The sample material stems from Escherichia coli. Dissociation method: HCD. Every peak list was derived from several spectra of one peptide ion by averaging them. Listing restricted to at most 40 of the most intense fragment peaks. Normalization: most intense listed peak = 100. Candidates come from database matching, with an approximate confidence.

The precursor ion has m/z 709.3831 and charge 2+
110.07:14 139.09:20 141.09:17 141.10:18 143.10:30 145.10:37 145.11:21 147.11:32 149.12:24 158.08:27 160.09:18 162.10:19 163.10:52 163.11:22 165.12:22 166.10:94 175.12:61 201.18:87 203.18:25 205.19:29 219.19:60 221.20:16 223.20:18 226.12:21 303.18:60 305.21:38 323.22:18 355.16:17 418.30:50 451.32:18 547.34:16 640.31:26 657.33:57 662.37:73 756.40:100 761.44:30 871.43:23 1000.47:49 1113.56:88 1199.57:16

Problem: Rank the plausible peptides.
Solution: [iTRAQ8plex]-IEDVPQEQR (firm)

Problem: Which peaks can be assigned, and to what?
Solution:
175.12 → y1
303.18 → y2
305.21 → tag ion
355.16 → int. PQE
418.30 → b1
547.34 → b2
640.31 → y5-NH3
657.33 → y5
662.37 → b3
756.40 → y6
761.44 → b4
871.43 → y7
1000.47 → y8